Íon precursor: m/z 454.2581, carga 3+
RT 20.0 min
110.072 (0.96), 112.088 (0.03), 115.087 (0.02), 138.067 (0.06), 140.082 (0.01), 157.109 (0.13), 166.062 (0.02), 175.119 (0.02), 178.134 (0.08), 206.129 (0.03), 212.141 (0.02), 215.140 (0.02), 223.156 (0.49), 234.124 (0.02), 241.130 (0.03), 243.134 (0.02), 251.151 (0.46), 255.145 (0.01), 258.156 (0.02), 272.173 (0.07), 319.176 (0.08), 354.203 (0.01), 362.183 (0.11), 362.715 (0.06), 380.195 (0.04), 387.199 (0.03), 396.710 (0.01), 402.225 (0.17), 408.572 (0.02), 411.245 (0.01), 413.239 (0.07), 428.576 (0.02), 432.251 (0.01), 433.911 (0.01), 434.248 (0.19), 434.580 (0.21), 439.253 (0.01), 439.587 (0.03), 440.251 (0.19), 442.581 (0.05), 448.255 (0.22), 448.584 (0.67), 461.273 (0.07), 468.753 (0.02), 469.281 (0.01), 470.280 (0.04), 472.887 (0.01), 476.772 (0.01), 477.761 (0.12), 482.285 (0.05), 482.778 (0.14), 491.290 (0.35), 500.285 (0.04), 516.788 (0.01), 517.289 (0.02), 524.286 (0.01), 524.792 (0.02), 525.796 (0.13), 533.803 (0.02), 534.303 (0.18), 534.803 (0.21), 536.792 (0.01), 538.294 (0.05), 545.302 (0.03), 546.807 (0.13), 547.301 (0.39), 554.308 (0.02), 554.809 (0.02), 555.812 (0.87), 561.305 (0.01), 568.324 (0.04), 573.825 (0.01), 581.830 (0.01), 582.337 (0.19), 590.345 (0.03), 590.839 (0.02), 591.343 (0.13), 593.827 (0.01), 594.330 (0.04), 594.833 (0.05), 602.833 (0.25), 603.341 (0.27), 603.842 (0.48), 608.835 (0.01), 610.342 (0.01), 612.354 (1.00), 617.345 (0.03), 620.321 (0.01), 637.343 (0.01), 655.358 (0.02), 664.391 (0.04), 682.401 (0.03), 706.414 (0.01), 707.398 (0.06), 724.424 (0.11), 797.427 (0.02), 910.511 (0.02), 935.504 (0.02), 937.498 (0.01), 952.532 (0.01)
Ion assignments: 175.119 -> y1 +R; 272.173 -> y2 +P; 724.424 -> y6; 362.715 -> y6²⁺; 491.290 -> y8²⁺ +TR; 555.812 -> y9²⁺ +E; 612.354 -> y10²⁺ +L; 408.572 -> y10³⁺; 251.151 -> b2 +HL; 380.195 -> b3 +E; 637.343 -> b5 +TR; 319.176 -> b5²⁺; 545.302 -> b9²⁺; 593.827 -> b10²⁺ +P; 157.109 -> y1-H2O; 255.145 -> y2-NH3; 411.245 -> y3-NH3; 206.129 -> y3-NH3²⁺; 610.342 -> y5-NH3; 707.398 -> y6-NH3; 354.203 -> y6-NH3²⁺; 432.251 -> y7-NH3²⁺; 482.285 -> y8-H2O²⁺; 482.778 -> y8-NH3²⁺; 546.807 -> y9-H2O²⁺; 547.301 -> y9-NH3²⁺; 603.842 -> y10-NH3²⁺; 362.183 -> b3-H2O; 620.321 -> b5-NH3; 536.792 -> b9-NH3²⁺; 223.156 -> a2; 448.255 -> p-H2O³⁺; 448.584 -> p-NH3³⁺; 215.140 -> LE-CO internal; 243.134 -> LE internal; 258.156 -> TR internal; 387.199 -> ETR internal; 500.285 -> LETR internal; 110.072 -> imm. H; 112.088 -> imm. R-NH3
Possible identities: {"HLETRPAQRPR": "confident, 99%"}
Molecular formula: C57H97N23O16
Precursor error: +3.0 ppm
Bonds covered: 6 of 10
From protein: Tyrosine 3-monooxygenase (TH, P07101)
Protein's organism: Homo sapiens
Measured neutral mass: 1359.752 Da
Order not fixed by the main ion series: T4-R5, P6-R9

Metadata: In terms of species, the sample is from Homo sapiens. Fragmentation method: HCD.